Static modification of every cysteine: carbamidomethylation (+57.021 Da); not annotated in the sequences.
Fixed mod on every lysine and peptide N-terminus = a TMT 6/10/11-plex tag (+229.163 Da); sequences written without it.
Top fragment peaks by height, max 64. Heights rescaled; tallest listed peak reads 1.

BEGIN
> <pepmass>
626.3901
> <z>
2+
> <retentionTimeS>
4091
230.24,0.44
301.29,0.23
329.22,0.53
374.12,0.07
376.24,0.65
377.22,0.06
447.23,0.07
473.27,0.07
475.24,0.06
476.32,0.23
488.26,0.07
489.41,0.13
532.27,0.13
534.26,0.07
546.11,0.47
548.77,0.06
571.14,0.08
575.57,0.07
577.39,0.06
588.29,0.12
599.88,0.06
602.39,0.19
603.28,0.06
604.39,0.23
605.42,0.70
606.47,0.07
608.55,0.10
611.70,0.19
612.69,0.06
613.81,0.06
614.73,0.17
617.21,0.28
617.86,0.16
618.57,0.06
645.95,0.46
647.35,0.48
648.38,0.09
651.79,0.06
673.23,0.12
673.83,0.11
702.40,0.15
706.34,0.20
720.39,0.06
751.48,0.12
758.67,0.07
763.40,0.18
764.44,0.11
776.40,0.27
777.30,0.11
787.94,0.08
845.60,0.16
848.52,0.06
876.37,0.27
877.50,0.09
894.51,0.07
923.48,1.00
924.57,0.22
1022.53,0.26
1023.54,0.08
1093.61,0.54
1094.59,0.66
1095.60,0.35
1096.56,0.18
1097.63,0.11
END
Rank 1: VFETGIK, high
Modifications: only the fixed ones
Molecular formula: C53[13C]8H100N10[15N]2O15
Calculated mass: 1250.7640 Da
Precursor error: +1.3 ppm
Matched intensity: 48%
Bonds covered: 6 of 6
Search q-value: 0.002
Order not fixed by the main ion series: none
Ion assignments: {"a1+": 301.29, "b1+": 329.22, "y1+": 376.24, "y1+ isotope": 377.22, "b2+": 476.32, "y2+": 489.41, "a3+": 577.39, "b3-NH3+": 588.29, "b3+": 605.42, "b3+ isotope": 606.47, "prec-H2O++": 617.21, "y4+": 647.35, "y4+ isotope": 648.38, "b4+": 706.34, "b5+": 763.40, "b5+ isotope": 764.44, "y5+": 776.40, "y5+ isotope": 777.30, "a6+": 848.52, "b6+": 876.37, "b6+ isotope": 877.50, "y6+": 923.48, "y6+ isotope": 924.57}

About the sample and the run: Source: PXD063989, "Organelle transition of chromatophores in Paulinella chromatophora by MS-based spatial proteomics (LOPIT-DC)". Sample from Paulinella chromatophora. Digestion protease: trypsin. Fragment spectra were generated by CID and measured on Orbitrap Fusion Lumos. Fragment tolerance: 0.5 m/z.